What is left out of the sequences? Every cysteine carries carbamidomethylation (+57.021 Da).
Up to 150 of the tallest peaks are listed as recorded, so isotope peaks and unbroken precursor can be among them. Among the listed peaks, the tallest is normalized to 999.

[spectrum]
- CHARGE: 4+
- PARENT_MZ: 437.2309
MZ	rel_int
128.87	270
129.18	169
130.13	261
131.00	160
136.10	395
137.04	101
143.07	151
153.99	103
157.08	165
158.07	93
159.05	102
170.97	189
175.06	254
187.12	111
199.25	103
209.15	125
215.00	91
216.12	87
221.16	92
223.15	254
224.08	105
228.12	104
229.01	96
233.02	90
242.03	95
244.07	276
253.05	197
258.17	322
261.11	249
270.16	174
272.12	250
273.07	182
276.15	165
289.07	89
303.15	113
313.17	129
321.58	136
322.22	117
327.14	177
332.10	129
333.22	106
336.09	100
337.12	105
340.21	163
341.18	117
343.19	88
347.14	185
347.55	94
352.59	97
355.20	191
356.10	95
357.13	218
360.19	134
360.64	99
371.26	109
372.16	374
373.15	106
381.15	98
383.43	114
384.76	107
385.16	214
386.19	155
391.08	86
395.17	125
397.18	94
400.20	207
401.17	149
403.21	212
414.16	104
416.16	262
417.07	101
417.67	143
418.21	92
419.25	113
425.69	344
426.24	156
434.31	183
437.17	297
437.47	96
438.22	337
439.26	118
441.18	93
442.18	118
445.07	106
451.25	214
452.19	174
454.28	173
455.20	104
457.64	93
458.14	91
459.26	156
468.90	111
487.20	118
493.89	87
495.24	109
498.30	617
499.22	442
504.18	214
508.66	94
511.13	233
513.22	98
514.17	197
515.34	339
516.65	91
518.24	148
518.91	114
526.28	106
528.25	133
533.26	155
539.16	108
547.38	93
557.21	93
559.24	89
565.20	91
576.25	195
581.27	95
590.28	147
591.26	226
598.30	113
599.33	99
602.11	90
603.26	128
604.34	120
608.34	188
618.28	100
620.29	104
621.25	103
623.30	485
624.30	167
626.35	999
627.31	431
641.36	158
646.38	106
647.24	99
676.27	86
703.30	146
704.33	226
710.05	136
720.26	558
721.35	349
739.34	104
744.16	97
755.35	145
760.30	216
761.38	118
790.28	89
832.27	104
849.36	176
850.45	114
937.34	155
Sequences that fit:
* IRLDQLASEDSKENK (prob. 99%)
Monoisotopic mass: 1744.8955 Da; Precursor error: -0.6 ppm; Share of listed intensity explained: 16%; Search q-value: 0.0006; From protein: Uncharacterized protein (Tery_3625, Q10YH9); Precursor neutral mass: 1744.894 Da
Ions assigned: b5 = 626.35 | b4 = 498.30 | y6 = 720.26 | b5 isotope = 627.31 | y7 2+ = 425.69 | y2 = 261.11 | y7 = 849.36 | b2 = 270.16 | y4 = 518.24 | y7 isotope = 850.45 | y8 2+ = 468.90 | b6 or y13 2+ = 739.34

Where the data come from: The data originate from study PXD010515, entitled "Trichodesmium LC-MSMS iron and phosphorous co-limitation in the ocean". Organism of origin: Trichodesmium erythraeum IMS101. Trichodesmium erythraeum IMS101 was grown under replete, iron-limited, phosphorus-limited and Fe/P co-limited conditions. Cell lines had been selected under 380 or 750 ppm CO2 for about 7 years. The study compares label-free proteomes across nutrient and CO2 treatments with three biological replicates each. Proteolysis was carried out with trypsin. Instrument = Orbitrap Fusion. Expect fragment mass errors of up to 0.5 m/z.